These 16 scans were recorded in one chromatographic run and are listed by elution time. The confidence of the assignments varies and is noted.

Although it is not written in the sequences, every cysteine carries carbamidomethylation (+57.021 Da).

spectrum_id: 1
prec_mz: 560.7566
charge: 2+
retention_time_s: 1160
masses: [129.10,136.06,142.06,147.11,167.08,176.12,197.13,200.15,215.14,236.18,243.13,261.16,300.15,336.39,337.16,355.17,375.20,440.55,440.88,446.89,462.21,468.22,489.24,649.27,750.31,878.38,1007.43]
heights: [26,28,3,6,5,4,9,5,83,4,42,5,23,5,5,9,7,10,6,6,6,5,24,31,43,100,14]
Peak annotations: 147.11 (y1), 261.16 (y2), 375.20 (y3), 489.24 (y4), 649.27 (y5), 750.31 (y6), 878.38 (y8), 1007.43 (y9), 243.13 (b2), 300.15 (b3), 129.10 (y1-H2O), 215.14 (a2)
First choice: LQ(+0.98)GATCNNNK (confidence 99%)
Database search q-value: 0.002 | Protein: Cytoplasmic dynein 1 heavy chain 1 (DYNC1H1, Q14204) | Position in protein: 4565-4574

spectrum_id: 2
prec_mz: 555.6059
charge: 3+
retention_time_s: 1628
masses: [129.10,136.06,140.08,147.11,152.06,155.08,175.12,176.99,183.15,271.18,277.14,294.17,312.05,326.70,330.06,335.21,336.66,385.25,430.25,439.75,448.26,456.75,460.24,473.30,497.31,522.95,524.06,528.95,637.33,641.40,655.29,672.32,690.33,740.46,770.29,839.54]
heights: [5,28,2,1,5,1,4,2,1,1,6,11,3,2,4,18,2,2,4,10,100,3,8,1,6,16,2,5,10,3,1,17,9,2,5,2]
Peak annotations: 175.12 (y1), 385.25 (y3), 335.21 (y5++), 448.26 (y7++), 294.17 (b2), 770.29 (b6), 326.70 (y5-NH3++), 439.75 (y7-NH3++), 637.33 (y11-H3PO4++), 277.14 (b2-NH3), 460.24 (b4-H3PO4), 672.32 (b6-H3PO4), 336.66 (b6-H3PO4++), 522.95 (p-H3PO4+++)
First choice: HRPS(+79.97)PDPEQRPLR (confidence 99%)
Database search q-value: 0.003 | Protein: Transcription factor ETV6 (ETV6, P41212) | Position in protein: 190-202

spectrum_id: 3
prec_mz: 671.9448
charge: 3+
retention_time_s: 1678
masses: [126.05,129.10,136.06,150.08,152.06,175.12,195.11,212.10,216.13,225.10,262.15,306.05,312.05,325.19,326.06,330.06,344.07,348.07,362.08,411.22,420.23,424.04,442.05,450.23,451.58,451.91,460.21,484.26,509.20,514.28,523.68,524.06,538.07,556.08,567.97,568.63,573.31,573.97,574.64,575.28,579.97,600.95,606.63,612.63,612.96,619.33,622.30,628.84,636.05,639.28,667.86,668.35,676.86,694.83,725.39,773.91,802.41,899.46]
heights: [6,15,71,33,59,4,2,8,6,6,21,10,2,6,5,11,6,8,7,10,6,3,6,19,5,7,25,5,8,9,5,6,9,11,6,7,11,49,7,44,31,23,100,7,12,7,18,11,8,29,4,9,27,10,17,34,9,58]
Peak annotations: 175.12 (y1), 262.15 (y2), 575.28 (y5), 802.41 (y7), 899.46 (y8), 450.23 (y8++), 514.28 (y9++), 509.20 (b8-H3PO4++), 639.28 (p-H3PO4+++), 325.19 (int(PNL))
First choice: S(+79.97)RS(+79.97)NS(+79.97)KSKPNLPSESR (confidence 35%); or S(+79.97)RSNS(+79.97)KS(+79.97)KPNLPSESR (confidence 25%); or S(+79.97)RS(+79.97)NSKS(+79.97)KPNLPSESR (confidence 15%); or SRS(+79.97)NS(+79.97)KS(+79.97)KPNLPSESR (confidence 10%); or something unlisted (confidence 15%)
Protein: Serine/arginine-rich splicing factor 4 (SRSF4, Q08170) | Position in protein: 444-459

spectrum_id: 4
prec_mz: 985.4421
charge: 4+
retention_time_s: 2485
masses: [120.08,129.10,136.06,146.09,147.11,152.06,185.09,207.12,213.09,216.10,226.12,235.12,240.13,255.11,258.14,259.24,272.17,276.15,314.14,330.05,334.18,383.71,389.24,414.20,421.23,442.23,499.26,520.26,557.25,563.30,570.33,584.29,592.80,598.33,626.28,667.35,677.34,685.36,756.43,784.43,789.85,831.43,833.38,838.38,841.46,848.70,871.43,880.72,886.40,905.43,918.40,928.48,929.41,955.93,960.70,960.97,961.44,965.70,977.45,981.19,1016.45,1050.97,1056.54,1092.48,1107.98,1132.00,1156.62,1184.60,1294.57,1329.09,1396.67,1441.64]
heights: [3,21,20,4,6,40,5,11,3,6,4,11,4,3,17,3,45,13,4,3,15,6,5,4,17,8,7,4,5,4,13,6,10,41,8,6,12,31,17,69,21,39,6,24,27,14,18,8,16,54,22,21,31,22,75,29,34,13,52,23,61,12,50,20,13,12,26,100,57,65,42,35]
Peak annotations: 147.11 (y1), 276.15 (y2), 389.24 (y3), 563.30 (y5), 677.34 (y6), 977.45 (y9), 1092.48 (y10), 1294.57 (y12), 1441.64 (y13), 789.85 (y14++), 838.38 (y15++), 918.40 (y16++), 1016.45 (y18++), 499.26 (b4), 598.33 (b5), 685.36 (b6), 784.43 (b7), 841.46 (b8), 421.23 (b8++), 928.48 (b9), 1056.54 (b10), 1184.60 (b11), 592.80 (b11++), 1396.67 (b13), 833.38 (b22+++), 129.10 (y1-H2O), 258.14 (y2-H2O), 1050.97 (y19-H2O++), 1329.09 (y24-H3PO4++), 255.11 (b2-NH3), 667.35 (b6-H2O), 334.18 (b6-H2O++), 383.71 (b7-H2O++), 520.26 (b10-NH3++), 584.29 (b11-NH3++), 905.43 (b17-H3PO4++), 570.33 (a5), 756.43 (a7), 981.19 (p-NH3++++), 185.09 (int(SP)), 207.12 (int(PH-CO)), 213.09 (int(PD)), 216.10 (int(SQ)), 226.12 (int(QP)), 235.12 (int(PH)), 120.08 (imm(F))
First choice: RDINVSVGSQQPDT(+79.97)KDSPVCPHFTTN(+0.98)GNENSSIEK (confidence 90%)
Protein: Lipopolysaccharide-responsive and beige-like anchor protein (LRBA, P50851) | Position in protein: 963-997

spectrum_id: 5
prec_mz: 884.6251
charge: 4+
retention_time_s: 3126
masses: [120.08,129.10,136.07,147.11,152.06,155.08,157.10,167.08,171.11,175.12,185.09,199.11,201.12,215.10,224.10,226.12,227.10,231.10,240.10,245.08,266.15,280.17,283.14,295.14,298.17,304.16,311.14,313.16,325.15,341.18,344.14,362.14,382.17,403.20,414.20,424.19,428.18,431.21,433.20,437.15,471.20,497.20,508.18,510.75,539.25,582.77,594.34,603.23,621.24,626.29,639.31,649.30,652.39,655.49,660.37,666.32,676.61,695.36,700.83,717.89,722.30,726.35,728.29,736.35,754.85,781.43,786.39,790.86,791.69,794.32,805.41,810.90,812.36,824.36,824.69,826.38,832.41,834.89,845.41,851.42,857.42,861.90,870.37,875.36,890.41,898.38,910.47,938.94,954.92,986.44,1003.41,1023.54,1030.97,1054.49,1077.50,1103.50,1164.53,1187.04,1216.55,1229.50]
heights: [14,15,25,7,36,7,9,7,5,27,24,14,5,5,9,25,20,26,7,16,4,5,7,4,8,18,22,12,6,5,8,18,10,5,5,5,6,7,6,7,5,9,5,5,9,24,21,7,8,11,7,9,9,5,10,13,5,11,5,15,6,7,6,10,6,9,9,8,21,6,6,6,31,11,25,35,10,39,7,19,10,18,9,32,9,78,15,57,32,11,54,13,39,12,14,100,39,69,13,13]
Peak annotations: 175.12 (y1), 304.16 (y2), 433.20 (y3), 660.37 (y5), 832.41 (y7), 510.75 (y9++), 1077.50 (y10), 539.25 (y10++), 1164.53 (y11), 582.77 (y11++), 639.31 (y12++), 726.35 (y14++), 790.86 (y15++), 826.38 (y16++), 861.90 (y17++), 890.41 (y18++), 938.94 (y19++), 626.29 (y19+++), 824.36 (y24+++), 231.10 (b2), 362.14 (b3), 621.24 (b5), 1030.97 (y21-H3PO4++), 1187.04 (y24-H3PO4++), 603.23 (b5-H2O), 1229.50 (b11-H2O), 226.12 (int(PGA)), 344.14 (int(VDE)), 428.18 (int(PSQD)), 824.69 (y24+++ isotope)
First choice: TEMMQVDEVPSQDS(+79.97)PGAAESSISGGMGDKVEER selected as M+2 (confidence 95%)
Protein: Zinc finger and BTB domain-containing protein 16 (ZBTB16, Q05516) | Position in protein: 243-275

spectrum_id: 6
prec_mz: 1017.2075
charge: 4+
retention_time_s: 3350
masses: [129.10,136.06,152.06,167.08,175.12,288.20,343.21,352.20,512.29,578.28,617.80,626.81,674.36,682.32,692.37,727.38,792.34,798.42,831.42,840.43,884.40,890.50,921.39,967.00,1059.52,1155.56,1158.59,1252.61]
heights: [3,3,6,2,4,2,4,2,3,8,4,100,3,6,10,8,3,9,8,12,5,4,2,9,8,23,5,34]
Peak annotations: 175.12 (y1), 288.20 (y2), 512.29 (y4), 727.38 (y6), 798.42 (y7), 1155.56 (y10), 578.28 (y10++), 1252.61 (y11), 626.81 (y11++), 884.40 (y16++), 617.80 (y11-H2O++), 682.32 (y12-H2O++), 840.43 (b15-H3PO4++), 967.00 (b18-H3PO4++)
First choice: NS(+79.97)PVTKT(+79.97)PPRDLPTIPGVTS(+79.97)PSSDEPPMEASQSHLR (confidence 55%); or NS(+79.97)PVT(+79.97)KTPPRDLPTIPGVTS(+79.97)PSSDEPPMEASQSHLR (confidence 10%); or NS(+79.97)PVTKTPPRDLPT(+79.97)IPGVTS(+79.97)PSSDEPPMEASQSHLR (confidence 5%); or something unlisted (confidence 30%)

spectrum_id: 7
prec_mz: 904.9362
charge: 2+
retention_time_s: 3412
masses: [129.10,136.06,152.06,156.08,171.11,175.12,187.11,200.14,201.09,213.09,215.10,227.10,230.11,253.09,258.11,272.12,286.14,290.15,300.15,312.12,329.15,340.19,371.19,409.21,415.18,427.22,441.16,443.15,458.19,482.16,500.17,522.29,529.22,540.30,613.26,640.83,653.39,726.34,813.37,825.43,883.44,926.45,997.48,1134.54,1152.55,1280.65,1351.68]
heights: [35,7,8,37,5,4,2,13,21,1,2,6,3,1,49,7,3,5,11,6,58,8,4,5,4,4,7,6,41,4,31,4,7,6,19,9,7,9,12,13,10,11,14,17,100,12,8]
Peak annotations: 156.08 (y1), 443.15 (y4), 500.17 (y5), 613.26 (y6), 726.34 (y7), 813.37 (y8), 926.45 (y9), 1152.55 (y11), 1280.65 (y12), 640.83 (y12++), 1351.68 (y13), 258.11 (b2), 329.15 (b3), 458.19 (b4), 529.22 (b5), 253.09 (y2-H2O), 482.16 (y5-H2O), 1134.54 (y11-H2O), 230.11 (a2), 171.11 (int(VA)), 200.14 (int(AK)), 201.09 (int(AE)), 227.10 (int(PE)), 272.12 (int(AEA)), 286.14 (int(LGD)), 300.15 (int(VAE)), 340.19 (int(PEL)), 371.19 (int(VAEA)), 427.22 (int(PELS)), 540.30 (int(PELSL)), 653.39 (int(PELSLL))
First choice: (+43.01)-DVAEAKPELSLLGDGDH (confidence 90%)
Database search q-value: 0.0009 | Protein: Isoamyl acetate-hydrolyzing esterase 1 homolog (IAH1, Q2TAA2) | Position in protein: 232-248

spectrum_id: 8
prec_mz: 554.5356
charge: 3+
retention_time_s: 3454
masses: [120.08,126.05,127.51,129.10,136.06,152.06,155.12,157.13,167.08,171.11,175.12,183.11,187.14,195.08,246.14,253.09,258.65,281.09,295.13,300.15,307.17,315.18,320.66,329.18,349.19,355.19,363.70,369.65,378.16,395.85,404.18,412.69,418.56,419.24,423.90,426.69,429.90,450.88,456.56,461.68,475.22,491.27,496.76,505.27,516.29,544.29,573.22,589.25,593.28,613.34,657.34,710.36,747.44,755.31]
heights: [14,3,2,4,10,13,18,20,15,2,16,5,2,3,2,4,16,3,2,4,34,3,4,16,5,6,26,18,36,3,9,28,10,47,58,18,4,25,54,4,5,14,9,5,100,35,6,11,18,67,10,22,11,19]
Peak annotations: 175.12 (y1), 419.24 (y3), 516.29 (y4), 258.65 (y4++), 613.34 (y5), 307.17 (y5++), 281.09 (b2), 183.11 (b2-H3PO4), 253.09 (a2), 120.08 (imm(F))
First choice: S(+79.97)LS(+79.97)RT(+79.97)PS(+79.97)PPPFR (confidence 70%); or something unlisted (confidence 30%)

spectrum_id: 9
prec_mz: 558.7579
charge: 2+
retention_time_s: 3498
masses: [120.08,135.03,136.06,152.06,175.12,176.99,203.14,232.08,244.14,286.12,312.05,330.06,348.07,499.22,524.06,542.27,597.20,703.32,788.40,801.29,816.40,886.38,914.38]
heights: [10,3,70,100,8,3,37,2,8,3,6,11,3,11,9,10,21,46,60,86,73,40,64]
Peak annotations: 203.14 (y2), 244.14 (b2), 597.20 (b5), 801.29 (b7), 914.38 (b8), 499.22 (b5-H3PO4), 703.32 (b7-H3PO4), 816.40 (b8-H3PO4), 886.38 (a8), 120.08 (imm(F))
First choice: RSS(+79.97)ADFGLLA (confidence 70%); or RS(+79.97)SADFGLLA (confidence 15%)
Protein: Exocyst complex component 3-like protein 2 (EXOC3L2, Q2M3D2) | Position in protein: 99-108

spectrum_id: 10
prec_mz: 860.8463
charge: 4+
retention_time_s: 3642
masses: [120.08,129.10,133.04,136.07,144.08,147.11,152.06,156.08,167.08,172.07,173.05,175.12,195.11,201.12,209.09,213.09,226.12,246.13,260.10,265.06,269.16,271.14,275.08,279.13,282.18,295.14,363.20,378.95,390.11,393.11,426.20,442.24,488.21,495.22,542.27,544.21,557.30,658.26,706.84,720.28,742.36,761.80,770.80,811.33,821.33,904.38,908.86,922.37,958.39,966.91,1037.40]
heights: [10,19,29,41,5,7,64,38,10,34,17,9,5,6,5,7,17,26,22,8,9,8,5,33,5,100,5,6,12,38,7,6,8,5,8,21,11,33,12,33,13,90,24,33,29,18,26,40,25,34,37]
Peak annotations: 156.08 (y1), 269.16 (y2), 544.21 (y4), 658.26 (y5), 821.33 (y6), 922.37 (y7), 1037.40 (y8), 265.06 (b2), 393.11 (b3), 167.08 (b2-H3PO4), 295.14 (b3-H3PO4), 390.11 (int(NCD)), 488.21 (int(VCLD)), 120.08 (imm(F)), 133.04 (imm(C(cam)))
First choice: S(+79.97)PQPPVEEEDEHFDDTVVCLDTYNCDLH (confidence 90%)
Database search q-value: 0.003 | Protein: Heterogeneous nuclear ribonucleoprotein U (HNRNPU, Q00839) | Position in protein: 271-298

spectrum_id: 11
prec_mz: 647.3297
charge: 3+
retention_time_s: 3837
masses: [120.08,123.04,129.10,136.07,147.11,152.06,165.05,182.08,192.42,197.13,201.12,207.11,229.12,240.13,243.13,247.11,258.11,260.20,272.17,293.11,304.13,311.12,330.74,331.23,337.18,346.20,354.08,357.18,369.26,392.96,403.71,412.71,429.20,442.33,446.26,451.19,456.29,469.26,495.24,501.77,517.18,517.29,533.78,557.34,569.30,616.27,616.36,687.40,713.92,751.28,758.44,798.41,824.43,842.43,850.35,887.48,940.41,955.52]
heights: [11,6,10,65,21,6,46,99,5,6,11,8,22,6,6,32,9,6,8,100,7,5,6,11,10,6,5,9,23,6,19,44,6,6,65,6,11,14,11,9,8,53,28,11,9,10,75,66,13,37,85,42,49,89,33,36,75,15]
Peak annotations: 147.11 (y1), 260.20 (y2), 331.23 (y3), 446.26 (y4), 517.29 (y5), 616.36 (y6), 687.40 (y7), 758.44 (y8), 887.48 (y9), 369.26 (b3), 456.29 (b4), 557.34 (b5), 940.41 (b8), 129.10 (y1-H2O), 120.08 (b2-NH3++), 842.43 (b8-H3PO4), 955.52 (b9-H3PO4), 201.12 (int(LS)), 229.12 (int(DL)), 243.13 (int(LE)), 258.11 (int(ADA)), 357.18 (int(AVAD))
First choice: RVLSTS(+79.97)TDLEAAVADALK (confidence 70%); or RVLSTST(+79.97)DLEAAVADALK (confidence 10%); or RVLST(+79.97)STDLEAAVADALK (confidence 10%); or RVLS(+79.97)TSTDLEAAVADALK (confidence 5%)
Protein: CLIP-associating protein 1 (CLASP1, Q7Z460) | Position in protein: 792-809

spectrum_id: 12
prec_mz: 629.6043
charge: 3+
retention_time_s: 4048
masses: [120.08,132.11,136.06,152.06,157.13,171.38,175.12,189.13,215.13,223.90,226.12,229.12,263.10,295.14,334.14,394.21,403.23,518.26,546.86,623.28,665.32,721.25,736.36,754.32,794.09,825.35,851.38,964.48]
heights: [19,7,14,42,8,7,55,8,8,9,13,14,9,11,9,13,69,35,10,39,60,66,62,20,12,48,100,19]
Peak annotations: 175.12 (y1), 403.23 (y3), 518.26 (y4), 665.32 (y5), 736.36 (y6), 851.38 (y7), 964.48 (y8), 226.12 (b3), 721.25 (b7), 295.14 (b4-H3PO4), 394.21 (b5-H3PO4), 623.28 (b7-H3PO4), 754.32 (b8-H3PO4), 825.35 (b9-H3PO4), 229.12 (int(LD)), 263.10 (int(FD)), 334.14 (int(DAF)), 120.08 (imm(F))
First choice: PAGS(+79.97)VNDMALDAFDLDR (confidence 99%)
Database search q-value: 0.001 | Protein: Ena/VASP-like protein (EVL, Q9UI08) | Position in protein: 366-382

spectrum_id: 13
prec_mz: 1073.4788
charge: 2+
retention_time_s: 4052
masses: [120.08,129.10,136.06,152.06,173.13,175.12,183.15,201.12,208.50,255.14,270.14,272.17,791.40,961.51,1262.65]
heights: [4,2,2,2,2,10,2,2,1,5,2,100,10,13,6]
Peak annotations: 175.12 (y1), 272.17 (y2), 791.40 (y6), 961.51 (y8), 1262.65 (y11), 201.12 (b2), 255.14 (y2-NH3), 270.14 (b3-H3PO4), 173.13 (a2)
First choice: SLS(+79.97)TN(+0.98)GENMGLAVQYLDPR (confidence 70%); or SLS(+79.97)TNGEN(+0.98)MGLAVQYLDPR (confidence 15%)
Protein: Mitogen-activated protein kinase kinase kinase 3 (MAP3K3, Q99759) | Position in protein: 314-332

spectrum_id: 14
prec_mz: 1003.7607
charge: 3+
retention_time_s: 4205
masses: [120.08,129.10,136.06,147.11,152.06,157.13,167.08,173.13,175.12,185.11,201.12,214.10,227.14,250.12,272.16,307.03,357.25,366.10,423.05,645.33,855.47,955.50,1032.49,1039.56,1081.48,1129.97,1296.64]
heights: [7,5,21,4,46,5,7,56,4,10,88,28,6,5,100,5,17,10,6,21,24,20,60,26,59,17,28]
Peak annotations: 175.12 (y1), 645.33 (y5), 855.47 (y7), 1039.56 (y9), 1296.64 (y11), 201.12 (b2), 272.16 (b3), 1081.48 (y19-H3PO4++), 173.13 (a2), 366.10 (int(PST(+79.97))), 120.08 (imm(F))
First choice: SLAIPST(+79.97)PPNS(+79.97)PSHS(+79.97)PCPSPLPFEPR (confidence 35%); or SLAIPS(+79.97)TPPNS(+79.97)PSHS(+79.97)PCPSPLPFEPR (confidence 25%); or SLAIPST(+79.97)PPNSPS(+79.97)HS(+79.97)PCPSPLPFEPR (confidence 10%); or SLAIPST(+79.97)PPNS(+79.97)PS(+79.97)HSPCPSPLPFEPR (confidence 5%); or something unlisted (confidence 25%)

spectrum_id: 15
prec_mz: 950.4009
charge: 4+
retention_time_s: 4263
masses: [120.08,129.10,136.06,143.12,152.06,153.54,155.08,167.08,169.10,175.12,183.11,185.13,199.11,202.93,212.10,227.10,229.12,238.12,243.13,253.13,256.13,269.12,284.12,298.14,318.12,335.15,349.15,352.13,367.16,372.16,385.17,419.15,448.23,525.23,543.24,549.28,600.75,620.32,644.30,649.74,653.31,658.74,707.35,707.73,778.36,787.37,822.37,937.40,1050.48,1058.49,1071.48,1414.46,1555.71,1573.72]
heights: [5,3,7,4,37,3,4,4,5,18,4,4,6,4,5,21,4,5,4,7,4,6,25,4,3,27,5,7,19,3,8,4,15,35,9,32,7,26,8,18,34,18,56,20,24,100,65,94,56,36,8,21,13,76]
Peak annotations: 175.12 (y1), 335.15 (y2), 448.23 (y3), 549.28 (y4), 620.32 (y5), 707.35 (y6), 822.37 (y7), 937.40 (y8), 1050.48 (y9), 653.31 (y12++), 1573.72 (y16), 787.37 (y16++), 1058.49 (y22++), 185.13 (b2), 352.13 (b3), 1414.46 (b13), 318.12 (y2-NH3), 644.30 (y12-H2O++), 1555.71 (y16-H2O), 778.36 (y16-H2O++), 155.08 (int(PG)), 169.10 (int(AP)), 199.11 (int(PE-CO)), 212.10 (int(PGG)), 227.10 (int(PE)), 229.12 (int(EV)), 238.12 (int(SAP-H2O)), 243.13 (int(LE)), 256.13 (int(SAP)), 269.12 (int(PGGG)), 284.12 (int(PEG)), 298.14 (int(APE)), 385.17 (int(PEGT)), 543.24 (int(PEGTSA))
First choice: LAS(+79.97)PS(+79.97)GSTSS(+79.97)GLEVVAPEGTSAPGGGPGTLDDSATICR (confidence 15%); or LAS(+79.97)PSGS(+79.97)TSS(+79.97)GLEVVAPEGTSAPGGGPGTLDDSATICR (confidence 15%); or LAS(+79.97)PS(+79.97)GSTS(+79.97)SGLEVVAPEGTSAPGGGPGTLDDSATICR (confidence 15%); or LAS(+79.97)PSGS(+79.97)TS(+79.97)SGLEVVAPEGTSAPGGGPGTLDDSATICR (confidence 15%); or something unlisted (confidence 40%)

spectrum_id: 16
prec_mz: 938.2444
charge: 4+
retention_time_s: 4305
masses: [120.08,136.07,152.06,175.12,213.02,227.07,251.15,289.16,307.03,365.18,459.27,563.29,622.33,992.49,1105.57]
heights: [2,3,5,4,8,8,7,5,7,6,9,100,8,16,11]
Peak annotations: 175.12 (y1), 289.16 (y2), 459.27 (y4), 622.33 (y5), 992.49 (y8), 1105.57 (y9), 251.15 (b2)
First choice: LHPGLVSTPIS(+79.97)PQLVNQQLVMAQLLNQQYAVNR (confidence 30%); or LHPGLVST(+79.97)PISPQLVNQQLVMAQLLNQQYAVNR (confidence 15%); or LHPGLVS(+79.97)TPISPQLVNQQLVMAQLLNQQYAVNR (confidence 10%); or something unlisted (confidence 45%)

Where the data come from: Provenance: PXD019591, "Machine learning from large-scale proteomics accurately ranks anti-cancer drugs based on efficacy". This sample is of Homo sapiens origin. Urea lysis, trypsin digestion, Oasis HLB desalting, TiO2 phosphopeptide enrichment; LC-MS/MS on Dionex UltiMate 3000 with Q Exactive Plus, 60 min gradient, data-dependent HCD acquisition. Sample conditions: material: cancer cell line. Cleavage enzyme: trypsin. The experiment used Q Exactive Plus as its mass spectrometer.